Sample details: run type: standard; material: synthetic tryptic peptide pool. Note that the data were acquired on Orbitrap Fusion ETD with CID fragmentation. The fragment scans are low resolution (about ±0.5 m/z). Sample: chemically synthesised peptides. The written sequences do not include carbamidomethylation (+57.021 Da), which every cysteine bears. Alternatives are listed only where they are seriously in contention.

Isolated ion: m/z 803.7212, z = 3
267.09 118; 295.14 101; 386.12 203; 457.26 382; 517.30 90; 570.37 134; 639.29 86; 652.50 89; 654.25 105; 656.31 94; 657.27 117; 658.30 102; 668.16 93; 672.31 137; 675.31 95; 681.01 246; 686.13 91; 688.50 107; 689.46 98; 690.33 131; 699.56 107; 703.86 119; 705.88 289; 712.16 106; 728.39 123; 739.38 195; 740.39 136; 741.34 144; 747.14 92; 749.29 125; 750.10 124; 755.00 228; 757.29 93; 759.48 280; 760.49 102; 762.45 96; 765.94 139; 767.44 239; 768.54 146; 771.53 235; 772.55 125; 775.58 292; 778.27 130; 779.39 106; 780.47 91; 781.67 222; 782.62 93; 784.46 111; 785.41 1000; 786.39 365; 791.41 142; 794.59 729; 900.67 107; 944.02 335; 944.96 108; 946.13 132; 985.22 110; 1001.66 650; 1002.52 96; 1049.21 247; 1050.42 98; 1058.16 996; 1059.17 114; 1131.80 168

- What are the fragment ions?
  a(2) at 267.09; b(2) at 295.14; y(12)^2 at 652.50; y(13)^2 at 681.01; y(7) at 762.45; y(17)^2 at 900.67; y(18)^2 at 944.02; b(17)^2 at 946.13; y(19)^2 at 1001.66; y(20)^2 at 1058.16

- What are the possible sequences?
  FFIDSCAAHGPPTFVKDSAVDK
Chance of being right: 99%
Runners-up: none in contention

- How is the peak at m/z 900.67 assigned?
  It is y(17)^2 at m/z 900.67: the last 17 residues (CAAHGPPTFVKDSAVDK), charge 2+.